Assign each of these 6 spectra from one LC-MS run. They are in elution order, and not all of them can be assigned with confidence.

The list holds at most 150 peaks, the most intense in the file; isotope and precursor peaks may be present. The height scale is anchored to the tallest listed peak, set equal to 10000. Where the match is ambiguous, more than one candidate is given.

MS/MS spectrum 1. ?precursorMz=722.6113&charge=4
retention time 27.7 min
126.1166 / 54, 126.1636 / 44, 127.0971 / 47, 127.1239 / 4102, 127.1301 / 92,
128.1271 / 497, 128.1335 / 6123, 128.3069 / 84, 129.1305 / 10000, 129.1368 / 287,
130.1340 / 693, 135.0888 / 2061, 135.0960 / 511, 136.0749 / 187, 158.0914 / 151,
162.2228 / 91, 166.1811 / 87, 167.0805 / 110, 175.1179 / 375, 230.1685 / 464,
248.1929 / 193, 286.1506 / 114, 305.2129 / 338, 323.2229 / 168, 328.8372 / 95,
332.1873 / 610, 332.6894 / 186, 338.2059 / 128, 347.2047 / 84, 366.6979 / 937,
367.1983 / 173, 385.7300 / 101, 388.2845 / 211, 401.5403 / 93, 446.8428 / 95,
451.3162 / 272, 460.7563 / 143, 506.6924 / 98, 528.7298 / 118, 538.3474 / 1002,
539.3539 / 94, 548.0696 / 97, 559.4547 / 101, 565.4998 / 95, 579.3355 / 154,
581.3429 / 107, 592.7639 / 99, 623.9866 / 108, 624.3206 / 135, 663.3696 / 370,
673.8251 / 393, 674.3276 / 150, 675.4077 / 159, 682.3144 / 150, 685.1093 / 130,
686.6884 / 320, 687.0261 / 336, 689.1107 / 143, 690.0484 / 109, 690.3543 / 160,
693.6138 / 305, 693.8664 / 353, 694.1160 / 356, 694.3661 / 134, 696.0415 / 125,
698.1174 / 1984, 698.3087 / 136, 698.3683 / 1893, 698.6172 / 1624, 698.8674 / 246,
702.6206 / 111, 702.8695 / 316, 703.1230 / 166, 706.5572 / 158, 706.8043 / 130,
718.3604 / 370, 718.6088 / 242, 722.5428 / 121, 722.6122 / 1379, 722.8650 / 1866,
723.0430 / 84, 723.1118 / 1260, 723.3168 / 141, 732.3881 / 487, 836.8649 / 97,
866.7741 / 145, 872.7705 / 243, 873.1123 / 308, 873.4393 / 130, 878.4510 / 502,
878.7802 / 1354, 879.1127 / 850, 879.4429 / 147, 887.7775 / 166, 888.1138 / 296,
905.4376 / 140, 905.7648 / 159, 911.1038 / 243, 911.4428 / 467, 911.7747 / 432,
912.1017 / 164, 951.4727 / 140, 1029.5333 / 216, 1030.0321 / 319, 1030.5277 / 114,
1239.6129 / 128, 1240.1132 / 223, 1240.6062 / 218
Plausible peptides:
  (+304.21)-RSDS(+79.97)PENK(+304.21)YSDSTGHSK(+304.21)	0.90
Modified residues: a TMTpro tag on the N-terminus, phosphorylation on S4, a TMTpro tag on K8 and a TMTpro tag on K17
Precursor error: -5.9 ppm
Cleavages seen: 7 of 16
Residues whose order the peaks leave open: R1-D3, P5-E6, N7-D11, S12-G14
Assigned peaks: 129.1305 reporter | 128.1335 reporter | 127.1239 reporter | 698.1174 precursor-H3PO4^4 | 698.3683 precursor-H3PO4^4 M+1 | 722.8650 precursor^4 M+1 | 698.6172 precursor-H3PO4^4 M+2 | 722.6122 precursor^4 | 723.1118 precursor^4 M+2 | 538.3474 y(2) | 366.6979 b(4)-H3PO4^2 | 130.1340 reporter | 332.1873 b(3)^2 | 128.1271 reporter | 732.3881 b(4)-H3PO4 | 663.3696 b(3) | 305.2129 intact tag | 687.0261 y(13)^3 M+1 | 686.6884 y(13)^3 | 1030.0321 y(13)^2 M+1 | 129.1368 reporter | 451.3162 y(1) | 698.8674 precursor-H3PO4^4 M+3 | 1029.5333 y(13)^2 | 136.0749 Imm-Y | 332.6894 b(3)^2 M+1 | 367.1983 b(4)-H3PO4^2 M+1 | 675.4077 y(3) | 460.7563 y(6)^2 | 338.2059 y(3)^2 | 528.7298 b(6)^2 | 1030.5277 y(13)^2 M+2 | 539.3539 y(2) M+1 | 127.1301 reporter | 126.1166 reporter

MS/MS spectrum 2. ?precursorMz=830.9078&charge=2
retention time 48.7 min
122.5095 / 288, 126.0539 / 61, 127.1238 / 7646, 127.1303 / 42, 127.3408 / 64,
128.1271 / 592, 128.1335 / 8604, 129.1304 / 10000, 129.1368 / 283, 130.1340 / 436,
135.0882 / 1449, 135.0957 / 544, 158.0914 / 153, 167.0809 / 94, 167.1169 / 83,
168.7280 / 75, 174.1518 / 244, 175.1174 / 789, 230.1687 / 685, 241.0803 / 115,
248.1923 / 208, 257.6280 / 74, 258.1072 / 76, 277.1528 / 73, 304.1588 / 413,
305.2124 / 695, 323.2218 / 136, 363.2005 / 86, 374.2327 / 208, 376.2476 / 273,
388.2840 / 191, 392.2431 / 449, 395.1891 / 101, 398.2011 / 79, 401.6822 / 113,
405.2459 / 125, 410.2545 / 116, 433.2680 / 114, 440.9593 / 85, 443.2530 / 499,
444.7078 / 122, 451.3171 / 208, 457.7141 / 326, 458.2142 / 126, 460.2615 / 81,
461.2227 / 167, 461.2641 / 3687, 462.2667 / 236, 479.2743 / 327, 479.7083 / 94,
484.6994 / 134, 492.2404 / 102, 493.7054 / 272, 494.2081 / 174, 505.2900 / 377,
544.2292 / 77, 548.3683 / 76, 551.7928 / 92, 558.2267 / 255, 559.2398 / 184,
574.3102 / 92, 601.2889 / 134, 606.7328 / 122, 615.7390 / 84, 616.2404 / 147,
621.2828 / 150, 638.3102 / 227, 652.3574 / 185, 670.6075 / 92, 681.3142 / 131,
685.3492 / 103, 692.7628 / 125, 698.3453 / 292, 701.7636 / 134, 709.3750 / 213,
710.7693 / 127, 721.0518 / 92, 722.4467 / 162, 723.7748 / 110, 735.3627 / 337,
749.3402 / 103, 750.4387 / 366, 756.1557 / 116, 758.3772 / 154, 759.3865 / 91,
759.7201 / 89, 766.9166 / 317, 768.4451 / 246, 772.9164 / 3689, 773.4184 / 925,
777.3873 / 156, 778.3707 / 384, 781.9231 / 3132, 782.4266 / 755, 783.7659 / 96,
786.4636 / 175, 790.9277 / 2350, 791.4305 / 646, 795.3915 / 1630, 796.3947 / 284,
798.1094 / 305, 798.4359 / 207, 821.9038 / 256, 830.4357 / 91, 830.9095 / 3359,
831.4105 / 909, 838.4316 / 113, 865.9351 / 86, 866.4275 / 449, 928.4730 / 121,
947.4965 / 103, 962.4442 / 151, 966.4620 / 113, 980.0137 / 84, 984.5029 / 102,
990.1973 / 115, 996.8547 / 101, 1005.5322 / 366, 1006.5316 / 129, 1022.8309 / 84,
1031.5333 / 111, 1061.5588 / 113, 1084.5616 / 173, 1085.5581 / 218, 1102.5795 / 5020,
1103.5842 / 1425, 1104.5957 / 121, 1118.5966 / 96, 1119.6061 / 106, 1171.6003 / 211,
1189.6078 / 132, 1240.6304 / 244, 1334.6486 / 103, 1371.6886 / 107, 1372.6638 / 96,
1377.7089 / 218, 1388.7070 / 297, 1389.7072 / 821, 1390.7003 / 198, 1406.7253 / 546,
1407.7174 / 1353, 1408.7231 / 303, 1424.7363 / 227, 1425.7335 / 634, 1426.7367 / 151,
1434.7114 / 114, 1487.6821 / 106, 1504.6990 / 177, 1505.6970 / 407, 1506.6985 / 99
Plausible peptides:
  (+304.21)-SS(+79.97)PPLPPPAEER	0.95
Modified residues: a TMTpro tag on the N-terminus and phosphorylation on S2
Precursor error: -11.0 ppm
Cleavages seen: 8 of 11
Residues whose order the peaks leave open: P4-L5, P8-E10
Assigned peaks: 129.1304 reporter | 128.1335 reporter | 127.1238 reporter | 1102.5795 y(10) | 461.2641 b(2)-H3PO4 | 830.9095 precursor^2 | 781.9231 precursor-H3PO4^2 | 795.3915 y(7) | 1103.5842 y(10) M+1 | 831.4105 precursor^2 M+1 | 175.1174 y(1) | 782.4266 precursor-H3PO4^2 M+1 | 305.2124 intact tag | 128.1271 reporter | 866.4275 b(5) | 392.2431 b(1) | 130.1340 reporter | 304.1588 y(2) | 778.3707 y(7)-NH3 | 1005.5322 y(9) | 698.3453 y(6) | 796.3947 y(7) M+1 | 129.1368 reporter | 821.9038 precursor-H2O^2 | 768.4451 b(5)-H3PO4 | 462.2667 b(2)-H3PO4 M+1 | 1085.5581 y(10)-NH3 | 1171.6003 y(11)-H3PO4 | 559.2398 b(2) | 1084.5616 y(10)-H2O | 777.3873 y(7)-H2O | 158.0914 y(1)-NH3 | 621.2828 internal PPPAEE | 601.2889 y(5) | 681.3142 y(6)-NH3 | 1006.5316 y(9) M+1 | 405.2459 internal PPLP | 1104.5957 y(10) M+2 | 838.4316 a(5) | 492.2404 internal PPPAE | 395.1891 internal PPAE | 551.7928 y(10)^2 | 363.2005 internal PPPA | 398.2011 y(7)^2 | 127.1303 reporter

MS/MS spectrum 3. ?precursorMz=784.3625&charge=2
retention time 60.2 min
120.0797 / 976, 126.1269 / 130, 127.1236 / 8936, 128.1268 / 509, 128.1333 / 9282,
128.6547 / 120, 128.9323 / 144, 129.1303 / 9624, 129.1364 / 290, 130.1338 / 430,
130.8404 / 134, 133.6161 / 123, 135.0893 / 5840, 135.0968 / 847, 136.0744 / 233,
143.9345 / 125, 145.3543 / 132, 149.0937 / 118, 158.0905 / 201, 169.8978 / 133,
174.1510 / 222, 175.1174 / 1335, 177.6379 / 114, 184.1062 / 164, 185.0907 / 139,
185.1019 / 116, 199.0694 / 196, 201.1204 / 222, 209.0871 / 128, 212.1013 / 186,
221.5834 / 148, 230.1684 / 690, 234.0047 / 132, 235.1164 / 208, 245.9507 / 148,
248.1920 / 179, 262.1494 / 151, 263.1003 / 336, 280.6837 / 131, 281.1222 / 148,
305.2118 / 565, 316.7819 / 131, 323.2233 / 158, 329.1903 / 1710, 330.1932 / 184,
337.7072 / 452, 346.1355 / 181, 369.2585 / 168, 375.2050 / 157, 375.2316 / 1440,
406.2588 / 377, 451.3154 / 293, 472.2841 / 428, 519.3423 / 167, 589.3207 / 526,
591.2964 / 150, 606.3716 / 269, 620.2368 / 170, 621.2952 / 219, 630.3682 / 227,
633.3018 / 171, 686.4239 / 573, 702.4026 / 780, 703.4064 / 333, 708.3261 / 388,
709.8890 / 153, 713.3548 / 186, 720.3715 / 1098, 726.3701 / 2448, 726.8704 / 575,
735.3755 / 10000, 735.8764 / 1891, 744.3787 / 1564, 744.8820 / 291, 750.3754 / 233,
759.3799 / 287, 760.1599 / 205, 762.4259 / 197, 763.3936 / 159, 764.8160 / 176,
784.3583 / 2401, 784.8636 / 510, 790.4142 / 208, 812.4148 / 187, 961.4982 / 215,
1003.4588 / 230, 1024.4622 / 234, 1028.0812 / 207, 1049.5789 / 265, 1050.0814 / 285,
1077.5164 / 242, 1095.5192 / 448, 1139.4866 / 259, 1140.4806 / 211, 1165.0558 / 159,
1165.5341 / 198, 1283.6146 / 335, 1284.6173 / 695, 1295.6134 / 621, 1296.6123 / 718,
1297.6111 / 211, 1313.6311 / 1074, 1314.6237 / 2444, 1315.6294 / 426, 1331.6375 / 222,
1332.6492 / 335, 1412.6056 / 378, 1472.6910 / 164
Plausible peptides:
  (+304.21)-TLSS(+79.97)SSMDLSR	0.55
  (+304.21)-TLSSS(+79.97)SMDLSR	0.40
The fragments leave the site open.
Assigned peaks for the leading candidate: 735.3755 precursor-H3PO4^2 | 129.1303 reporter | 128.1333 reporter | 127.1236 reporter | 735.8764 precursor-H3PO4^2 M+1 | 375.2316 y(3) | 175.1174 y(1) | 305.2118 intact tag | 128.1268 reporter | 1095.5192 b(8)-H3PO4 | 130.1338 reporter | 708.3261 y(6) | 406.2588 b(1) | 129.1364 reporter | 606.3716 b(3) | 621.2952 y(5) | 158.0905 y(1)-NH3 | 762.4259 b(5)-H3PO4 | 519.3423 b(2) | 262.1494 y(2) | 126.1269 reporter

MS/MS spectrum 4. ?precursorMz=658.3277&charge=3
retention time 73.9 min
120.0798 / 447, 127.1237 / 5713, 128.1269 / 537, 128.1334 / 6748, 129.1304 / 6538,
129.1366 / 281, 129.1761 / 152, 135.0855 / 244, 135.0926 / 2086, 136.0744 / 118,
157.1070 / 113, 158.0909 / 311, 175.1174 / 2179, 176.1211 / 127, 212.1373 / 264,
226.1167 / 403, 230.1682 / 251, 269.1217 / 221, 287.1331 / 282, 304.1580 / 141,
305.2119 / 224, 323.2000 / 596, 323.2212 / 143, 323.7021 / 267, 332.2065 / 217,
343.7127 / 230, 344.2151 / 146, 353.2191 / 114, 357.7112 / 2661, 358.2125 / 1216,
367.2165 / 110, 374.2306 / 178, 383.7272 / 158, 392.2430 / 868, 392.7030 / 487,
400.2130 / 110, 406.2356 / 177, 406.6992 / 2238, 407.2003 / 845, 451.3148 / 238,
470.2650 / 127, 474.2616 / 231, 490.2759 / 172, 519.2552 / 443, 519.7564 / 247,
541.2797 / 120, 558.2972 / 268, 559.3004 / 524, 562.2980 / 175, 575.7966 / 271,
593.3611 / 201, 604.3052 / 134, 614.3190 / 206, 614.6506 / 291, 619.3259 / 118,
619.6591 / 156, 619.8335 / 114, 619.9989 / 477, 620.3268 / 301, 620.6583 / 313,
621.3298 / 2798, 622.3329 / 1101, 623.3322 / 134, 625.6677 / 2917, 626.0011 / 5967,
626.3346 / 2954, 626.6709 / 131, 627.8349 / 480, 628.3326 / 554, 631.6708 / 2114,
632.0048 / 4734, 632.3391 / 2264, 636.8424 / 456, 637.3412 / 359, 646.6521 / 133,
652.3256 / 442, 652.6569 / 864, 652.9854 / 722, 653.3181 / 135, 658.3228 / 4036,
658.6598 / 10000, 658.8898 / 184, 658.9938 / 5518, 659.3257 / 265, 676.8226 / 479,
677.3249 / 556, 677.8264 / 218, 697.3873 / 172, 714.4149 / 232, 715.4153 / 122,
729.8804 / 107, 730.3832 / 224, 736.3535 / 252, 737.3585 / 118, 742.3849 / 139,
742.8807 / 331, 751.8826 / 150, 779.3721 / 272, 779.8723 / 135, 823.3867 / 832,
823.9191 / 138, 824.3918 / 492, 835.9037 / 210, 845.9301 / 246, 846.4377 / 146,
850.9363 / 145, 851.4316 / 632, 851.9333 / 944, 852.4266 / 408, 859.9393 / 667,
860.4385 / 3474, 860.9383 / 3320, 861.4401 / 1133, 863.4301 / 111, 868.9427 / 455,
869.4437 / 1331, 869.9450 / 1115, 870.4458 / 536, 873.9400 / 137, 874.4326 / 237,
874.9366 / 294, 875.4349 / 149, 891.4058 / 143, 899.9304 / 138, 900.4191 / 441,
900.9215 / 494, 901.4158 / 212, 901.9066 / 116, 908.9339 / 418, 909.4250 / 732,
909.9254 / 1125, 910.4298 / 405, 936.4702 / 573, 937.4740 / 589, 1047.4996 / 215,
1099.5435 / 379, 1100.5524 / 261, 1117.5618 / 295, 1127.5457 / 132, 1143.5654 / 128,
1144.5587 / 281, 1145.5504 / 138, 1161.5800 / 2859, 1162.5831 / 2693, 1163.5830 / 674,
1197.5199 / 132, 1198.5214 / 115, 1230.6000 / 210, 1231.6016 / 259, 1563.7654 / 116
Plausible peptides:
  (+304.21)-SPRS(+79.97)PQLSDFGLER	0.99
Modified residues: a TMTpro tag on the N-terminus and phosphorylation on S4
Precursor error: -6.4 ppm
Cleavages seen: 10 of 13
Residues whose order the peaks leave open: P2-R3, P5-Q6, G11-L12
Assigned peaks: 128.1334 reporter | 129.1304 reporter | 626.0011 precursor-H3PO4^3 M+1 | 127.1237 reporter | 658.3228 precursor^3 | 626.3346 precursor-H3PO4^3 M+2 | 625.6677 precursor-H3PO4^3 | 1161.5800 y(10) | 621.3298 y(5) | 1162.5831 y(10) M+1 | 357.7112 b(4)-H3PO4^2 | 406.6992 b(4)^2 | 175.1174 y(1) | 358.2125 b(4)-H3PO4^2 M+1 | 622.3329 y(5) M+1 | 392.2430 b(1) | 652.6569 precursor-NH3^3 | 407.2003 b(4)^2 M+1 | 823.3867 y(7) | 652.9854 precursor-NH3^3 M+1 | 1163.5830 y(10) M+2 | 323.2000 b(3)^2 | 937.4740 y(8) M+1 | 936.4702 y(8) | 677.3249 b(9)^2 M+1 | 628.3326 b(9)-H3PO4^2 M+1 | 128.1269 reporter | 824.3918 y(7) M+1 | 627.8349 b(9)-H3PO4^2 | 676.8226 b(9)^2 | 120.0798 Imm-F | 519.2552 b(6)^2 | 652.3256 precursor-H2O^3 | 226.1167 internal PQ | 158.0909 y(1)-NH3 | 287.1331 y(2)-NH3 | 1144.5587 y(10)-NH3 | 129.1366 reporter | 575.7966 b(7)^2 | 323.7021 b(3)^2 M+1 | 1231.6016 y(11)-H3PO4 M+1 | 736.3535 y(6) | 519.7564 b(6)^2 M+1 | 714.4149 b(4)-H3PO4 | 474.2616 y(4) | 305.2119 intact tag | 677.8264 b(9)^2 M+2 | 1047.4996 y(9)-NH3 | 1230.6000 y(11)-H3PO4 | 406.2356 b(5)-H3PO4^2 | 850.9363 b(13)-H3PO4^2 | 304.1580 y(2) | 742.3849 y(13)-H3PO4^2 | 899.9304 b(13)^2 | 653.3181 precursor-NH3^3 M+2 | 604.3052 y(5)-NH3 | 623.3322 y(5) M+2 | 626.6709 precursor-H3PO4^3 M+3 | 1143.5654 y(10)-H2O | 176.1211 y(1) M+1 | 470.2650 b(6)-H3PO4^2 | 715.4153 b(4)-H3PO4 M+1 | 737.3585 y(6) M+1 | 157.1070 y(1)-H2O | 400.2130 y(3)-NH3 | 729.8804 b(11)-H3PO4^2

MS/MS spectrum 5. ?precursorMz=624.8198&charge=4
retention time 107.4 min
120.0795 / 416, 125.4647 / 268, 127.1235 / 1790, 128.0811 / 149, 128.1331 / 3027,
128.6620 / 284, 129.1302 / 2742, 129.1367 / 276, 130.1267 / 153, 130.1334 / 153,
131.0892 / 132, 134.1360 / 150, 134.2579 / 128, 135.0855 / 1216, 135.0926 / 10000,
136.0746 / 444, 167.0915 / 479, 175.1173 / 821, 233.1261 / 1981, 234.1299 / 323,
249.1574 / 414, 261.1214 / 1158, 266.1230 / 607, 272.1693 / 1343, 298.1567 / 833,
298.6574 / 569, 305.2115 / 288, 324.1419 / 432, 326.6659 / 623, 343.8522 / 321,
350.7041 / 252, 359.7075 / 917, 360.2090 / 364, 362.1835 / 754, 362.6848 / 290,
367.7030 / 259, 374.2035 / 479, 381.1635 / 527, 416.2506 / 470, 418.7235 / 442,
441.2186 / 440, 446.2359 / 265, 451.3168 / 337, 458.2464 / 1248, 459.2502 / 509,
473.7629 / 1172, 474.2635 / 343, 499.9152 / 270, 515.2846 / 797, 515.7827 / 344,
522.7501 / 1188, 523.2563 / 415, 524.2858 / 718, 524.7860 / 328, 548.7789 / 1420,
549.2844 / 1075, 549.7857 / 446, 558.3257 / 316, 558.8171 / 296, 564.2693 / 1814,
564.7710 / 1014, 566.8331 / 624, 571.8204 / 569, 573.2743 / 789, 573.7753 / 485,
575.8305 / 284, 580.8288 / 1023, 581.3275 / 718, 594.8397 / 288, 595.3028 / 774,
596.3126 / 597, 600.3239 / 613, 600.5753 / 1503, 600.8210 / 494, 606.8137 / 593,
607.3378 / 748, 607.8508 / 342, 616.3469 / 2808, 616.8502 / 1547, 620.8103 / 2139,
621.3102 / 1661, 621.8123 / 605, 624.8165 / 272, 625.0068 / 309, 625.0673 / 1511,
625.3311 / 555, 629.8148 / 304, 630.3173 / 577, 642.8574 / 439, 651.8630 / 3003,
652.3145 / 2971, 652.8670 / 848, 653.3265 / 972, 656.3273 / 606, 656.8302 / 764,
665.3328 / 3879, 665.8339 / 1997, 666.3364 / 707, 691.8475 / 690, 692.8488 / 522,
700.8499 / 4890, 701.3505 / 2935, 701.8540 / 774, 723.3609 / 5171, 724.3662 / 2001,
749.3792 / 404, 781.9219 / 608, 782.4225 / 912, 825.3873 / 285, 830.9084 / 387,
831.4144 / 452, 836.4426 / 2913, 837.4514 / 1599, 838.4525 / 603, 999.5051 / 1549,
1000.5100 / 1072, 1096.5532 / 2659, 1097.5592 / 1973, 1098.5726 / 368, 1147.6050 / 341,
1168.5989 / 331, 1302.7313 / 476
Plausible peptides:
  (+304.21)-RTSS(+79.97)LDTLAAPYLAGHWPR	0.45
  (+304.21)-RTS(+79.97)SLDTLAAPYLAGHWPR	0.40
  (+304.21)-RT(+79.97)SSLDTLAAPYLAGHWPR	0.10
The fragments leave the site open.
Assigned peaks for the leading candidate: 723.3609 y(6) | 700.8499 b(10)^2 | 665.3328 b(9)^2 | 128.1331 reporter | 651.8630 b(10)-H3PO4^2 | 701.3505 b(10)^2 M+1 | 836.4426 y(7) | 616.3469 b(9)-H3PO4^2 | 129.1302 reporter | 1096.5532 y(9) | 620.8103 b(8)-H2O^2 | 724.3662 y(6) M+1 | 665.8339 b(9)^2 M+1 | 233.1261 internal PY-CO | 1097.5592 y(9) M+1 | 564.2693 b(7)-H2O^2 | 127.1235 reporter | 621.3102 b(8)-H2O^2 M+1 | 837.4514 y(7) M+1 | 999.5051 y(8) | 616.8502 b(9)-H3PO4^2 M+1 | 600.5753 precursor-H3PO4^4 M+1 | 548.7789 y(9)^2 | 272.1693 y(2) | 458.2464 y(3) | 522.7501 b(6)^2 | 473.7629 b(6)-H3PO4^2 | 261.1214 internal PY | 549.2844 y(9)^2 M+1 | 1000.5100 y(8) M+1 | 580.8288 b(8)-H3PO4^2 | 564.7710 b(7)-H2O^2 M+1 | 359.7075 b(4)-H3PO4^2 | 782.4225 b(12)-H3PO4^2 M+1 | 298.1567 y(4)^2 | 175.1173 y(1) | 573.2743 b(7)^2 | 595.3028 y(4) | 701.8540 b(10)^2 M+2 | 656.8302 b(9)-H2O^2 M+1 | 362.1835 y(6)^2 | 581.3275 b(8)-H3PO4^2 M+1 | 524.2858 b(7)-H3PO4^2 | 666.3364 b(9)^2 M+2 | 691.8475 b(10)-H2O^2 | 326.6659 y(5)^2 | 600.3239 precursor-H3PO4^4 | 781.9219 b(12)-H3PO4^2 | 266.1230 internal AGH | 656.3273 b(9)-H2O^2 | 621.8123 b(8)-H2O^2 M+2 | 838.4525 y(7) M+2 | 298.6574 y(4)^2 M+1 | 381.1635 internal GHW | 459.2502 y(3) M+1 | 600.8210 precursor-H3PO4^4 M+2 | 573.7753 b(7)^2 M+1 | 374.2035 internal PYL | 1302.7313 b(10)-H3PO4 | 416.2506 b(5)-H3PO4^2 | 831.4144 b(12)^2 M+1 | 549.7857 y(9)^2 M+2 | 136.0746 Imm-Y | 418.7235 y(7)^2 | 441.2186 y(3)-NH3 | 324.1419 internal HW | 523.2563 b(6)^2 M+1 | 749.3792 b(11)^2 | 830.9084 b(12)^2 | 360.2090 b(4)-H3PO4^2 M+1 | 474.2635 b(6)-H3PO4^2 M+1 | 524.7860 b(7)-H3PO4^2 M+1 | 234.1299 internal PY-CO M+1 | 629.8148 b(8)^2 | 362.6848 y(6)^2 M+1 | 305.2115 intact tag | 129.1367 reporter | 624.8165 precursor^4 | 130.1334 reporter

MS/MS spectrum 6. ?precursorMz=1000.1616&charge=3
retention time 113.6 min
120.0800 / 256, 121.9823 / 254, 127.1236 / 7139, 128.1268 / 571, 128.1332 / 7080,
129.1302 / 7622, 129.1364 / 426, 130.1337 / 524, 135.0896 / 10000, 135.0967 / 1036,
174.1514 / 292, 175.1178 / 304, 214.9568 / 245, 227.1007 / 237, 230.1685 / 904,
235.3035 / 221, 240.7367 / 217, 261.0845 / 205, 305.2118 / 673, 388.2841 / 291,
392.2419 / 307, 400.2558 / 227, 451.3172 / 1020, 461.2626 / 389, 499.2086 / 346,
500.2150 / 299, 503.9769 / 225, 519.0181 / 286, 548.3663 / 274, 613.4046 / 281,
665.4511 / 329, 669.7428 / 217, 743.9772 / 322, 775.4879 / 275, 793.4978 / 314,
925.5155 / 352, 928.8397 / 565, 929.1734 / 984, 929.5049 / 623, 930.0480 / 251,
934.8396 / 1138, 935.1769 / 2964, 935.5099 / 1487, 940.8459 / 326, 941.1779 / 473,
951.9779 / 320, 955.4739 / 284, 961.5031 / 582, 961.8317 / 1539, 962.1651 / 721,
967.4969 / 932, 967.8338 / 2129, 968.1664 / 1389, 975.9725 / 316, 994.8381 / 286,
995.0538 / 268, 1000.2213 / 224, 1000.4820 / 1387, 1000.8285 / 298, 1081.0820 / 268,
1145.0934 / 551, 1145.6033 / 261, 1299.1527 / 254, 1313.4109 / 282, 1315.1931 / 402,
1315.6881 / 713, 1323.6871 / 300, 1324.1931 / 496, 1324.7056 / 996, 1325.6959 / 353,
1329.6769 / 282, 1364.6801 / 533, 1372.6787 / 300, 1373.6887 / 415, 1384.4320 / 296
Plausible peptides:
  (+304.21)-SS(+79.97)LS(+79.97)GDEEDELFK(+304.21)GATLK(+304.21)	0.85
Modified residues: a TMTpro tag on the N-terminus, phosphorylation on S2, phosphorylation on S4, a TMTpro tag on K13 and a TMTpro tag on K18
Precursor error: -5.9 ppm
Cleavages seen: 6 of 17
Residues whose order the peaks leave open: S2-E7, E8-F12, G14-A15, T16-L17
Assigned peaks: 129.1302 reporter | 127.1236 reporter | 128.1332 reporter | 967.8338 precursor-H3PO4^3 M+1 | 968.1664 precursor-H3PO4^3 M+2 | 451.3172 y(1) | 967.4969 precursor-H3PO4^3 | 305.2118 intact tag | 128.1268 reporter | 130.1337 reporter | 129.1364 reporter | 461.2626 b(2)-H3PO4 | 665.4511 y(3) | 793.4978 y(5) | 392.2419 b(1) | 613.4046 y(6)^2 | 775.4879 y(5)-H2O | 120.0800 Imm-F | 930.0480 y(11)^2

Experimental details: The study covers Homo sapiens and Bos taurus. The study develops a post-labelling treatment to reverse over-labelling of serine, threonine and tyrosine residues by NHS-ester isobaric (TMT) reagents, aiming to improve identification and quantitation. A BSA/casein digest was treated with methanol, ammonium hydroxide, hydroxylamine or methylamine, and TMTpro-labelled Expi293 human cell peptides were quenched with Tris, hydroxylamine or methylamine, then pooled and phospho-enriched to test compatibility with phosphopeptides. Tryptic digests labelled with TMTpro, quenched/treated with Tris, hydroxylamine or methylamine (or methanol, ammonium hydroxide for protein mix, 3 h); channels pooled and phosphopeptides enriched with magnetic Zr IMAC beads; LC-MS/MS on Orbitrap Ascend. Recorded for this sample: strain: Expi293; material: cell line tryptic peptides; treatment: pooled quench conditions; extract: phosphopeptide enriched (Zr IMAC); pooled channels: Tris, hydroxylamine, methylamine quench. The protease used was trypsin. Instrument and fragmentation method: Orbitrap Ascend, HCD.